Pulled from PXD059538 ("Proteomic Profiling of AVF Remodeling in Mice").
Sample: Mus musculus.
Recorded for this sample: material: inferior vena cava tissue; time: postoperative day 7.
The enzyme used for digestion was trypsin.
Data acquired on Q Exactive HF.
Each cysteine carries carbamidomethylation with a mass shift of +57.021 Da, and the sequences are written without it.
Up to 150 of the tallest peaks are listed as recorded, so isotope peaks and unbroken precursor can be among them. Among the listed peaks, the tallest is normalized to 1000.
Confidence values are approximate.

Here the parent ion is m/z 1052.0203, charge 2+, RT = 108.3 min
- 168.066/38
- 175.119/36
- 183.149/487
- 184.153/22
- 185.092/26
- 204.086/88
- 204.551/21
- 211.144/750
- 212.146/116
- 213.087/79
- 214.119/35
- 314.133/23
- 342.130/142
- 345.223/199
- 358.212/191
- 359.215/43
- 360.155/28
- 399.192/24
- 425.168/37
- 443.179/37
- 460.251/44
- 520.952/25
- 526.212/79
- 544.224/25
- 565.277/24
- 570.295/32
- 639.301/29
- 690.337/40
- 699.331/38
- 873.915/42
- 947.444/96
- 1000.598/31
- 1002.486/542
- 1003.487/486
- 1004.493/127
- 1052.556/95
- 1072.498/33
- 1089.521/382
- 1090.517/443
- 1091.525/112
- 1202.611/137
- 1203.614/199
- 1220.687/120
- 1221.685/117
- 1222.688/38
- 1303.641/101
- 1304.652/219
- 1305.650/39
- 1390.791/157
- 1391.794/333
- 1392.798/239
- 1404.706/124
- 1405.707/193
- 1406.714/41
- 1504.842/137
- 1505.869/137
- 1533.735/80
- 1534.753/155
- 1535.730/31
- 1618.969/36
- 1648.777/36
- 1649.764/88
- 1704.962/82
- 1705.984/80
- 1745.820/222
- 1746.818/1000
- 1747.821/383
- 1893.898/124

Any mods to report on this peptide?
No reportable modification.

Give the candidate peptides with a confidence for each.
PLFPDETTLSPSQTEDVAR 99%

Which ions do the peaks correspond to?
175.12 y1, 345.22 y3, 460.25 y4, 690.34 y6, 1002.49 y9, 1089.52 y10, 1202.61 y11, 1303.64 y12, 1404.71 y13, 1533.74 y14, 1648.78 y15, 1745.82 y16, 211.14 b2, 358.21 b3, 570.30 b5, 699.33 b6, 1072.50 y10-17, 183.15 a2, 185.09 internal SP, 213.09 internal PD, 342.13 internal PDE, 360.16 internal FPD, 443.18 internal PDET, 544.22 internal PDETT, 184.15 a2 iso1, 212.15 b2 iso1, 359.22 b3 iso1, 1003.49 y9 iso1, 1004.49 y9 iso2, 1090.52 y10 iso1, 1091.53 y10 iso2, 1203.61 y11 iso1, 1405.71 y13 iso1, 1406.71 y13 iso2

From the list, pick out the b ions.
b2, b3, b5 and b6.

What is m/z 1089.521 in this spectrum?
The ion y10 accounts for m/z 1089.521: the last 10 residues (SPSQTEDVAR), charge 1+.

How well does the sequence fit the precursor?
Using the theoretical m/z of 1052.0157, one obtains an error of +4.4 ppm.

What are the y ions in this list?
y1, y3, y4, y6, y9, y10, y11, y12, y13, y14, y15 and y16.